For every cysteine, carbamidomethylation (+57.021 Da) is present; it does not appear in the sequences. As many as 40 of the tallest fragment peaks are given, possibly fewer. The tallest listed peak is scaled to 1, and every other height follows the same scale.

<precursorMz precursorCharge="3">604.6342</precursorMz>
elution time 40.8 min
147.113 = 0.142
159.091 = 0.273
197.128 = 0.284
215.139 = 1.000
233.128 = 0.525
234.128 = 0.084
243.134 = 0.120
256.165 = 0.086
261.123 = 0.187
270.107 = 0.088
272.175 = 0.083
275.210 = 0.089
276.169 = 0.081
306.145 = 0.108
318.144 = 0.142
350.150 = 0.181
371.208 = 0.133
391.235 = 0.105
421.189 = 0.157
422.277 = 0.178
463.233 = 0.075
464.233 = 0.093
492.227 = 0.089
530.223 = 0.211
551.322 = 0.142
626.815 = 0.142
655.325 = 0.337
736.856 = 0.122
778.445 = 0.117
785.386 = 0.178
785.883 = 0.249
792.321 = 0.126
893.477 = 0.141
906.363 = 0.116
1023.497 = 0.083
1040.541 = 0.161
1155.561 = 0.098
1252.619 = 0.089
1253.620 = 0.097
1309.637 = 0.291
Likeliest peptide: EIPYGPDFDNIEFKK (firm)
Theoretical neutral mass: 1810.8778 Da | Error: +1.7 ppm | Cleavages seen: 12 of 14 | Neutral mass: 1810.881 Da | Order taken from the database: E1-I2, N10-I11
Identified fragments:
147.113 = 0.142 y1
159.091 = 0.273 unassigned
197.128 = 0.284 unassigned
215.139 = 1.000 a2
233.128 = 0.525 int. PY-CO
234.128 = 0.084 unassigned
243.134 = 0.120 b2
256.165 = 0.086 unassigned
261.123 = 0.187 int. PY
270.107 = 0.088 int. GPD
272.175 = 0.083 unassigned
275.210 = 0.089 y2
276.169 = 0.081 int. FK
306.145 = 0.108 unassigned
318.144 = 0.142 int. PYG
350.150 = 0.181 unassigned
371.208 = 0.133 unassigned
391.235 = 0.105 unassigned
421.189 = 0.157 unassigned
422.277 = 0.178 y3
463.233 = 0.075 unassigned
464.233 = 0.093 unassigned
492.227 = 0.089 unassigned
530.223 = 0.211 int. PYGPD
551.322 = 0.142 y4
626.815 = 0.142 y10++
655.325 = 0.337 y11++
736.856 = 0.122 y12++
778.445 = 0.117 y6
785.386 = 0.178 y13++
785.883 = 0.249 y13++ iso1
792.321 = 0.126 unassigned
893.477 = 0.141 y7
906.363 = 0.116 unassigned
1023.497 = 0.083 unassigned
1040.541 = 0.161 y8
1155.561 = 0.098 y9
1252.619 = 0.089 y10
1253.620 = 0.097 y10 iso1
1309.637 = 0.291 y11

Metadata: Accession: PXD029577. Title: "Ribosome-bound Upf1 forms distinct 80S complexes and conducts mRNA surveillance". The specimen is from Saccharomyces cerevisiae. Sample details: method: Orbitrap Fusion Lumos, C-terminal FLAG tag dataset. The enzyme used for digestion was trypsin.